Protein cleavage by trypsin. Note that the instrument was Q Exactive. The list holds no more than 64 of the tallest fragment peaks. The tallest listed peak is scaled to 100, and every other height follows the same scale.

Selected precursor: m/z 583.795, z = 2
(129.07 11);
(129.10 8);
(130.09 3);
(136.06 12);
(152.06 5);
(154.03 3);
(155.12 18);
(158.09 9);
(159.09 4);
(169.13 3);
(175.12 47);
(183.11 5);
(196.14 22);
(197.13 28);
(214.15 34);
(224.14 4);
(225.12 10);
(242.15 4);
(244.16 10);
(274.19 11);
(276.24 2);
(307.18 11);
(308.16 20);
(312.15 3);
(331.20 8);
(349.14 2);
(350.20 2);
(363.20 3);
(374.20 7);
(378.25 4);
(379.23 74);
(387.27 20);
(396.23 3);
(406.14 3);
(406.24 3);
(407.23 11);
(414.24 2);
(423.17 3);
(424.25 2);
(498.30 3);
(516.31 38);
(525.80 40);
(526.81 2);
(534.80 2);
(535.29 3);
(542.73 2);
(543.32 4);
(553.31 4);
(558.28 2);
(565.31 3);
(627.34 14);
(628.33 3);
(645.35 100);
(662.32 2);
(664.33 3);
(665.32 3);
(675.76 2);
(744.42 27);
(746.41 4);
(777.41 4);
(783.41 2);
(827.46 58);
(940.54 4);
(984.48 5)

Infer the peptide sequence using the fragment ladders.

The precursor's neutral mass is 1165.575 Da, given m/z 583.795 and charge 2+.

The y ions, taken from the C-terminus, build up from water plus a proton (19.018):
y1 175.12: +156.10 = R
y2 274.19: +99.07 = V
y3 387.27: +113.08 = L/I
y4 516.31: +129.04 = E
y5 645.35: +129.04 = E
y6 744.42: +99.07 = V
Whole peptide (MH+) minus the last y ion: 422.16 = a gap that this step does not resolve

We read the b series from the N-terminus, starting from a proton (1.007):
b2 242.15: +241.14 = a gap that fits L/I + Q (order open)
b3 423.17: +181.02 = T(+79.97)

So far the sequence reads [gap 241.14]T[Phospho]VEELVR, with masses in place of the unread parts. Leu and Ile weigh the same, so both are written L.

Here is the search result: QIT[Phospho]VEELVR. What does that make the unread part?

241.14 Da is QI, whose residues add up to 241.143.
Calculated mass 1165.574 Da; observed 1165.575 Da.

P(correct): 99%
Assignments: 158.09 y1-NH3 | 175.12 y1 | 214.15 a2 | 224.14 b2-H2O | 225.12 b2-NH3 | 242.15 b2 | 274.19 y2 | 387.27 y3 | 406.14 b3-NH3 | 414.24 y7-H3PO4++ | 423.17 b3 | 424.25 b4-H3PO4 | 498.30 y4-H2O | 516.31 y4 | 534.80 precursor-H3PO4++ | 627.34 y5-H2O | 628.33 y5-NH3 | 645.35 y5 | 744.42 y6 | 827.46 y7-H3PO4 | 940.54 y8-H3PO4